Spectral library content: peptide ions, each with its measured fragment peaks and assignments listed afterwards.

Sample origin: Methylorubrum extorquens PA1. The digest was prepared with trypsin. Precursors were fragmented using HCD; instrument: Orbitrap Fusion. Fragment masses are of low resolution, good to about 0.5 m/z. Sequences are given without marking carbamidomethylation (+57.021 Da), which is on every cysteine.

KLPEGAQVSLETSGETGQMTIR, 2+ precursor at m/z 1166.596
129.16,6
175.29,5 = y1
187.04,5
188.05,6
242.31,7 = b2
428.29,5
554.33,7
582.33,7
633.44,6
655.11,6
670.37,7
724.37,12 = b7
746.41,9 = y14-H2O(2+)
778.09,12
786.13,7
806.37,5
807.40,6
823.51,12 = b8
839.44,5
905.73,5
930.62,17
935.62,5 = y8
992.66,5 = y9
1028.51,6
1037.04,10 = y20-H2O(2+)
1037.68,5
1046.12,100 = y20(2+)
1047.26,7
1094.00,6
1102.61,6 = y21(2+)
1149.76,5
1158.26,18
1163.52,5 = y11-NH3
1180.63,13 = y11
1309.65,7 = y12
1422.83,5 = y13
1509.91,20 = y14
1510.76,5 = y14+i
1608.96,9 = y15
1609.79,6
Match probability: 0.99